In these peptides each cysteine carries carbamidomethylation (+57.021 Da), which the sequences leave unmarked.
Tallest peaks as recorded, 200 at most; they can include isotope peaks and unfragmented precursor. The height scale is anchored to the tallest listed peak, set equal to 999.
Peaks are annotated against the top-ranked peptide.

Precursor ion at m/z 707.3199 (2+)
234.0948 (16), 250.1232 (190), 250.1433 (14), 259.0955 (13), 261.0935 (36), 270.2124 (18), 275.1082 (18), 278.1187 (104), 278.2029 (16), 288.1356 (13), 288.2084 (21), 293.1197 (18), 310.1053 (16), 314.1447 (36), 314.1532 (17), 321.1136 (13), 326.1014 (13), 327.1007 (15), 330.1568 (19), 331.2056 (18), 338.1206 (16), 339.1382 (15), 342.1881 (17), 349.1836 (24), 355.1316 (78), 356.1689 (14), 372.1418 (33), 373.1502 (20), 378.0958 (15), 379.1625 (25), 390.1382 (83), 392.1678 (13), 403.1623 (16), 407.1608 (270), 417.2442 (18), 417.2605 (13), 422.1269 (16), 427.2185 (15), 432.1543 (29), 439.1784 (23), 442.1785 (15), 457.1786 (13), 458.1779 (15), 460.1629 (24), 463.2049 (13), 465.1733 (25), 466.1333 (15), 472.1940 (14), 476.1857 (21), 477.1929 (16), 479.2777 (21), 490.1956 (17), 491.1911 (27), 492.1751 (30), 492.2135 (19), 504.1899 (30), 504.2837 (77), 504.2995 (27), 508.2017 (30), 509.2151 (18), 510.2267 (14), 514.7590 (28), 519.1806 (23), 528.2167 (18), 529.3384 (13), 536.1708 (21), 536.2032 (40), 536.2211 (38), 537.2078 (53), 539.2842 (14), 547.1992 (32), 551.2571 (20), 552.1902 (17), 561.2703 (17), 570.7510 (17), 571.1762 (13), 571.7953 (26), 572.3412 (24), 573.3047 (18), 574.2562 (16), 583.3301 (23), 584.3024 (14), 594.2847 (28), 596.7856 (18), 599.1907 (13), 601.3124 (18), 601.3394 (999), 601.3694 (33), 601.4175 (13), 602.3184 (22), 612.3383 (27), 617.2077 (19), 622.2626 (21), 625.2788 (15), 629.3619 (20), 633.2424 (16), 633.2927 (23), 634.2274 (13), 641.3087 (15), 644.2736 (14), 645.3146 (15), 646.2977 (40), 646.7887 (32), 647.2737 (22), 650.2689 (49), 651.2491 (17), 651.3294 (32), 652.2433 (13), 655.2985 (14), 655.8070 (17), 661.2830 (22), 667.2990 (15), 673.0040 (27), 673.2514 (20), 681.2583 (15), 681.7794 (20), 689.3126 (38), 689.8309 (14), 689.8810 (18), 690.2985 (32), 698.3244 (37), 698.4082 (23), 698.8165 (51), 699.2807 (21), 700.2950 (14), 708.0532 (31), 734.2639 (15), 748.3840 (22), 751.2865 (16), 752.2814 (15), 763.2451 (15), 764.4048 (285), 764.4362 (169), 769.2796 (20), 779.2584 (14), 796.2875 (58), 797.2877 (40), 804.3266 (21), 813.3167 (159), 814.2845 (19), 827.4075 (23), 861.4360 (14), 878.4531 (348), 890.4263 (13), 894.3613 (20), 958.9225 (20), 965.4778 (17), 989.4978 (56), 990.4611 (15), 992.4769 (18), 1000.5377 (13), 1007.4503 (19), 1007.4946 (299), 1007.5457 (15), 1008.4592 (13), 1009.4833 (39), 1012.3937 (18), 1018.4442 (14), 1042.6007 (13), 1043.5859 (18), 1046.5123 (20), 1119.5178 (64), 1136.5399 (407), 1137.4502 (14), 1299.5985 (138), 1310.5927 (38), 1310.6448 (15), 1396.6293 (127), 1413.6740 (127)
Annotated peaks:
y2 +LR: 288.21
y3 +E: 417.24
y4 +S: 504.28
y5 +P: 601.34
y6 +Y: 764.40
y7 +N: 878.45
y8 +E: 1007.49
y9 +E: 1136.54
y10 +Y: 1299.60
b2 +NY: 278.12
b3 +E: 407.16
b4 +E: 536.20
b6 +NY: 813.32
y5-H2O: 583.33
y5-NH3: 584.30
y7-NH3: 861.44
y8-H2O: 989.50
y8-NH3: 990.46
y9-NH3: 1119.52
y10-H2O(2+): 641.31
b2-NH3: 261.09
b3-NH3: 390.14
b4-NH3: 519.18
b6-NH3: 796.29
a2: 250.12
a3: 379.16
p-H2O(2+): 698.32
p-NH3(2+): 698.82
int. EE: 259.10
int. YE-H2O: 275.11
int. YE: 293.12
b6-NH3 13C: 797.29
Leading candidate: NYEENYPSELR [99%]
Molecular formula: C61H88N16O23
Explained intensity: 55%
Cleavages seen: 9 of 10
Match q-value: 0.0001
Neutral mass: 1412.625 Da
Order taken from the database: L10-R11

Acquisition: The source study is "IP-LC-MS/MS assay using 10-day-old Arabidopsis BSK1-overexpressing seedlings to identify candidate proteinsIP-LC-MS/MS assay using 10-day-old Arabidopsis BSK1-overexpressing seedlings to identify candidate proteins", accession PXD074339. The biological material was derived from Arabidopsis thaliana. Experimental condition: material: seedlings; time: 10 days; extract: anti-GFP immunoprecipitation. The protease used was trypsin. These are CID spectra acquired on timsTOF Pro.